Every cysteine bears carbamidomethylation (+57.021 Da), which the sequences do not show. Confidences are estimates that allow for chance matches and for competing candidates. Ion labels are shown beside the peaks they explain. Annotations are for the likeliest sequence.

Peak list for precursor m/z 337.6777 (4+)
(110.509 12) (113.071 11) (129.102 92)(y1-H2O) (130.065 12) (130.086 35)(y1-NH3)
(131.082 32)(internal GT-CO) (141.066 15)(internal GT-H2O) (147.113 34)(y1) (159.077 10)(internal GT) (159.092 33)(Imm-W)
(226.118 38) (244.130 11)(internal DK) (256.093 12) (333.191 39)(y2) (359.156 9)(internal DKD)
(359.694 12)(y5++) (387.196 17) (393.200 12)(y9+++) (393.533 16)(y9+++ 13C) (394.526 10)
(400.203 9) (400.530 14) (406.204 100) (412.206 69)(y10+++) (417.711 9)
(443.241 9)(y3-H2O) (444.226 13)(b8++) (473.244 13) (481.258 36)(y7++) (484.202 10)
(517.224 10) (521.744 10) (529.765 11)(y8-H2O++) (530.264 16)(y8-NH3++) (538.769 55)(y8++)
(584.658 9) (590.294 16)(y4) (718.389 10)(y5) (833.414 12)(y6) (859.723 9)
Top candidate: LGTDKDKEQWK [99%]
Modifications: none
Formula: C59H94N16O20
Monoisotopic mass: 1346.6830 Da
Intensity explained: 66%
Species: Homo sapiens
Order not shown by the fragments: none

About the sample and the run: Sample species: Homo sapiens. Fragmented by HCD.